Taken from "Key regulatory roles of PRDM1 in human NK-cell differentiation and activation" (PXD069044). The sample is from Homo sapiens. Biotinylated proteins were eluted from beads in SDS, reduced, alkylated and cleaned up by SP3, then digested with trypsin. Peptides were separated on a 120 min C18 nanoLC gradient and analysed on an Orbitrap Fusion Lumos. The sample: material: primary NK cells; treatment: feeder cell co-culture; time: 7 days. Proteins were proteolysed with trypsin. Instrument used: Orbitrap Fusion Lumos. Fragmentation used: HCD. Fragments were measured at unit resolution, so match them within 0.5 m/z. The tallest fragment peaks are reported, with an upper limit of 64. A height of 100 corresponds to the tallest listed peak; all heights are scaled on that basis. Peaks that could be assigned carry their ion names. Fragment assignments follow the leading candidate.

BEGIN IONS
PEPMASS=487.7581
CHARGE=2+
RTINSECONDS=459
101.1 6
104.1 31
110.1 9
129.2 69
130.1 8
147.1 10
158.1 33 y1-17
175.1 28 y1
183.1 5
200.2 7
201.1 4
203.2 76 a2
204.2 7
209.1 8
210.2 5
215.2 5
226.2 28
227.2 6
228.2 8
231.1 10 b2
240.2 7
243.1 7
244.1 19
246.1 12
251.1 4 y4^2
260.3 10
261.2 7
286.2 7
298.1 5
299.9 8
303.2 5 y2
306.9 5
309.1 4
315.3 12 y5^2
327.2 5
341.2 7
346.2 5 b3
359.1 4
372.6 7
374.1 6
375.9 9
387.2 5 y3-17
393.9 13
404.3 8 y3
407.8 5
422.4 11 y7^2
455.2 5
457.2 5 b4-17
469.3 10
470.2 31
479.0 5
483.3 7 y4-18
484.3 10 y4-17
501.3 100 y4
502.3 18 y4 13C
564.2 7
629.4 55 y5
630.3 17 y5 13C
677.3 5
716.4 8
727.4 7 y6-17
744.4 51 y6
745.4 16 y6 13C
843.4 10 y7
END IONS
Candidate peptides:
1) MVDKPTQR (prob. 0.99)
Modified residues: none; Molecular formula: C40H71N13O13S; Calculated monoisotopic mass: 973.5015 Da; Precursor mass error: +0.2 ppm; Explained intensity: 53%; Bonds covered: 7 of 7; Protein's organism: Homo sapiens; Neutral mass: 973.502 Da; Order taken from the database: none